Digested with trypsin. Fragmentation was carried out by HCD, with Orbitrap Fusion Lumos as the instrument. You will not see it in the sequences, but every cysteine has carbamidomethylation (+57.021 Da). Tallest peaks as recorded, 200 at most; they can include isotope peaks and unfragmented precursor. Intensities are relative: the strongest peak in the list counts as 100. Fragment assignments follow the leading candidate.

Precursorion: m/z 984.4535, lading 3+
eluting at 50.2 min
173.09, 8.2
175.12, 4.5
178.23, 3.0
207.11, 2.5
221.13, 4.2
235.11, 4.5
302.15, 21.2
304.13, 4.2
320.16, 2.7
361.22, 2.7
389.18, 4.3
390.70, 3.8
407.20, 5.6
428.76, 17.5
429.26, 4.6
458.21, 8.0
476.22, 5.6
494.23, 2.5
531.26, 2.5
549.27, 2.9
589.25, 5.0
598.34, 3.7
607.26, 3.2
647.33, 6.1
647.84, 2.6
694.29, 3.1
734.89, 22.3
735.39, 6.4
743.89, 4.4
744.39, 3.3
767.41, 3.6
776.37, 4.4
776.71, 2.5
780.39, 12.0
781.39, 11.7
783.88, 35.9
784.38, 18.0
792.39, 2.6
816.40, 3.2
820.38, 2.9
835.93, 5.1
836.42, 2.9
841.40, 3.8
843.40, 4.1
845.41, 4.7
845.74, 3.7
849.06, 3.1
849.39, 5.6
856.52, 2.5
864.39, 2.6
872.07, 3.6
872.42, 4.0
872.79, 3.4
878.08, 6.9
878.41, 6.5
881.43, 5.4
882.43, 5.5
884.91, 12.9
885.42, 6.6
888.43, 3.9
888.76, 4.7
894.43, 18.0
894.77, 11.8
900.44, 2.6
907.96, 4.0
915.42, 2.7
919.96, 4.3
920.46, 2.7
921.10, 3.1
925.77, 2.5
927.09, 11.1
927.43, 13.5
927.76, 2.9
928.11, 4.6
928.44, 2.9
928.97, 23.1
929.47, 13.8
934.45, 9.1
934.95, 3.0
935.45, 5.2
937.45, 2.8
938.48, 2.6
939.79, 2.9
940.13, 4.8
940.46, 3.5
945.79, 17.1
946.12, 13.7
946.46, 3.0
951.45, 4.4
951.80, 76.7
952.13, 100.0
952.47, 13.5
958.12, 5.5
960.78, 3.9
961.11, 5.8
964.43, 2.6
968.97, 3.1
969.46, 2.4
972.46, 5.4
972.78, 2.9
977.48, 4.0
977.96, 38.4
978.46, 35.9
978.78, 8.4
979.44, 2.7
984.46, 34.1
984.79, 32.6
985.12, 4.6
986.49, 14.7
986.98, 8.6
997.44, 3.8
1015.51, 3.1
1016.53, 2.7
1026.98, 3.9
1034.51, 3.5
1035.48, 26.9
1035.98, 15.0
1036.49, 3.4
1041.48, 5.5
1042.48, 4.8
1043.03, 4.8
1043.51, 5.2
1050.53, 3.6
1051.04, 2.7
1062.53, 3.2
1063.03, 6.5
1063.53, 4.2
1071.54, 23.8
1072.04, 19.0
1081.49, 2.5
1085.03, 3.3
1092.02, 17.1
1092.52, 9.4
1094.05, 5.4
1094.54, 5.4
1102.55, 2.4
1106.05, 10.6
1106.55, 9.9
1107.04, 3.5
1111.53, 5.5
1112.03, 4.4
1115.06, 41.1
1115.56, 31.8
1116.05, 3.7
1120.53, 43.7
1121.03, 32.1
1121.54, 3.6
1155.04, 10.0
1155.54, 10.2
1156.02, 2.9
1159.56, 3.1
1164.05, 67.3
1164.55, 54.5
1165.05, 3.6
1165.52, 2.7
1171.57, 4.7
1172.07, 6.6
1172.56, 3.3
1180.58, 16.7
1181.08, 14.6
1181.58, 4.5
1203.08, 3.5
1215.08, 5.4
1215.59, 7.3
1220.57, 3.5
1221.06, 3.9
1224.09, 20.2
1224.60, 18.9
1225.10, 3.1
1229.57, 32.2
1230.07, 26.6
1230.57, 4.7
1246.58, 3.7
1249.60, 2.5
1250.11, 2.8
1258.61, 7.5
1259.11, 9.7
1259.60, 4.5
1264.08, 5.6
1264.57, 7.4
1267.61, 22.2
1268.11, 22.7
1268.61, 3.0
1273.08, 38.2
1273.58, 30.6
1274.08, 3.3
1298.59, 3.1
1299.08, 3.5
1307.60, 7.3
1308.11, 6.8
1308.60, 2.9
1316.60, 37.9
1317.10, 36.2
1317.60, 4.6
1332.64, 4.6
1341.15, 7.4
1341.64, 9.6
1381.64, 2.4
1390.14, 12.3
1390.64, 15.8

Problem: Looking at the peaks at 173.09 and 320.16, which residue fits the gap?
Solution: Here the gap is 147.07, a match for phenylalanine (F) with its residue mass of 147.07.

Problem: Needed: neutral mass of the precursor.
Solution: The neutral mass is 2950.339 Da, from (m/z − 1.00728) × 3.

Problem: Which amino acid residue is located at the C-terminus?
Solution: Residue: arginine (R).

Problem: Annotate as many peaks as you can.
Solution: 175.12 y1 +R; 361.22 y3 +VS; 428.76 y7^2+; 647.33 y11^2+; 783.88 y14^2+ +SGE; 841.40 y15^2+ +D; 884.91 y16^2+ +S; 934.45 y17^2+ +V; 977.96 y18^2+ +S; 1035.48 y19^2+ +D; 1092.02 y20^2+ +L; 1120.53 y21^2+ +G; 1164.05 y22^2+ +S; 1229.57 y23^2+ +M; 1273.08 y24^2+ +S; 1316.60 y25^2+ +S; 1390.14 y26^2+ +F; 927.09 y26^3+; 960.78 y27^3+ +T; 173.09 b2 +AT; 320.16 b3 +F; 407.20 b4 +S; 494.23 b5 +S; 997.44 b10; 598.34 y11-H3PO4^2+; 734.89 y14-H3PO4^2+; 835.93 y16-H3PO4^2+; 928.97 y18-H3PO4^2+; 968.97 y18-H2O^2+; 986.49 y19-H3PO4^2+; 1043.03 y20-H3PO4^2+; 1071.54 y21-H3PO4^2+; 1111.53 y21-H2O^2+; 1115.06 y22-H3PO4^2+; 1155.04 y22-H2O^2+; 1180.58 y23-H3PO4^2+; 1221.06 y23-NH3^2+; 1224.09 y24-H3PO4^2+; 1264.08 y24-H2O^2+; 1267.61 y25-H3PO4^2+; 1307.60 y25-H2O^2+; 1341.15 y26-H3PO4^2+; 302.15 b3-H2O; 389.18 b4-H2O; 476.22 b5-H2O; 607.26 b6-H2O; 694.29 b7-H2O; 864.39 b9-H2O; 1165.52 b12-H2O; 951.80 parent-H3PO4^3+; 978.78 parent-NH3^3+; 984.46 parent^3+; 207.11 int(FS-CO); 235.11 int(FS); 429.26 y7^2+ M+1; 647.84 y11^2+ M+1; 735.39 y14-H3PO4^2+ M+1; 784.38 y14^2+ M+1; 885.42 y16^2+ M+1; 927.43 y26^3+ M+1; 927.76 y26^3+ M+2; 929.47 y18-H3PO4^2+ M+1; 934.95 y17^2+ M+1; 935.45 y17^2+ M+2; 952.13 parent-H3PO4^3+ M+1; 952.47 parent-H3PO4^3+ M+2; 961.11 y27^3+ M+1; 969.46 y18-H2O^2+ M+1; 978.46 y18^2+ M+1; 984.79 parent^3+ M+1; 985.12 parent^3+ M+2; 986.98 y19-H3PO4^2+ M+1; 1035.98 y19^2+ M+1; 1036.49 y19^2+ M+2; 1072.04 y21-H3PO4^2+ M+1; 1092.52 y20^2+ M+1; 1112.03 y21-H2O^2+ M+1; 1115.56 y22-H3PO4^2+ M+1; 1116.05 y22-H3PO4^2+ M+2; 1121.03 y21^2+ M+1; 1121.54 y21^2+ M+2; 1155.54 y22-H2O^2+ M+1; 1164.55 y22^2+ M+1; 1165.05 y22^2+ M+2; 1181.08 y23-H3PO4^2+ M+1; 1181.58 y23-H3PO4^2+ M+2; 1224.60 y24-H3PO4^2+ M+1; 1225.10 y24-H3PO4^2+ M+2; 1230.07 y23^2+ M+1; 1230.57 y23^2+ M+2; 1264.57 y24-H2O^2+ M+1; 1268.11 y25-H3PO4^2+ M+1; 1268.61 y25-H3PO4^2+ M+2; 1273.58 y24^2+ M+1; 1274.08 y24^2+ M+2; 1308.11 y25-H2O^2+ M+1; 1308.60 y25-H2O^2+ M+2; 1317.10 y25^2+ M+1; 1317.60 y25^2+ M+2; 1341.64 y26-H3PO4^2+ M+1; 1390.64 y26^2+ M+1

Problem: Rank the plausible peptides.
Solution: ATFSSMSGLDSVSDSGEGRGS(ph)PLREVSR 95%